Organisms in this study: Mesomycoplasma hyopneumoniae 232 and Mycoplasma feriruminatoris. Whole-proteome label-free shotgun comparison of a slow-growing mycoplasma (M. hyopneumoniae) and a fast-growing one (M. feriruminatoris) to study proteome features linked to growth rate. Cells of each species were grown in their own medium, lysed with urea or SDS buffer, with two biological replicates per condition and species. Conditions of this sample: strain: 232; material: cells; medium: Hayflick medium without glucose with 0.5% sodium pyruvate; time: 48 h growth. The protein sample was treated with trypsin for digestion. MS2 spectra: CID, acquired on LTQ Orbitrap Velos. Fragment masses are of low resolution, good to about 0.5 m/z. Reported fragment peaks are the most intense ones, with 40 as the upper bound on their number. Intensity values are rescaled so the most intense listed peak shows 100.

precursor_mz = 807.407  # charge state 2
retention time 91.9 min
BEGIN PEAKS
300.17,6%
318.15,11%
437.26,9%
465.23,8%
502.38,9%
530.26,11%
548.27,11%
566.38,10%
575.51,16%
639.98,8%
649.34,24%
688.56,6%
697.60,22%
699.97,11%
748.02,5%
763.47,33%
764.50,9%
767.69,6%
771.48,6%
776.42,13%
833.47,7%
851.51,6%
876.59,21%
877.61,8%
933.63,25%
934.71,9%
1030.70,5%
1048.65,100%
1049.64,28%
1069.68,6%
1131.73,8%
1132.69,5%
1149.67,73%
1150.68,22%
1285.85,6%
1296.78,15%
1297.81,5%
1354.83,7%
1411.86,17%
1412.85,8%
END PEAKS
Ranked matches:
#1 TTDFTN[+0.9840]GLNFEILK [0.98]
PTMs: deamidation on N6 | Chemical formula: C73H112N16O25 | Theoretical neutral mass: 1612.7985 Da | Matched intensity: 89% | Species: Mesomycoplasma hyopneumoniae | Observed mass: 1612.799 Da
Explained peaks:
300.17	b3-H2O
318.15	b3
437.26	a4
465.23	b4
502.38	y4
548.27	b5-H2O
566.38	b5
575.51	y10++
639.98	y11-H2O++
649.34	y5 or y11++
697.60	y12-H2O++
748.02	y13-H2O++
763.47	y6
764.50	y6 13C
833.47	b8-H2O
851.51	b8
876.59	y7
877.61	y7 13C
933.63	y8
934.71	y8 13C
1030.70	y9-H2O
1048.65	y9
1049.64	y9 13C
1131.73	y10-H2O
1149.67	y10
1150.68	y10 13C
1296.78	y11
1297.81	y11 13C
1354.83	b12
1411.86	y12
1412.85	y12 13C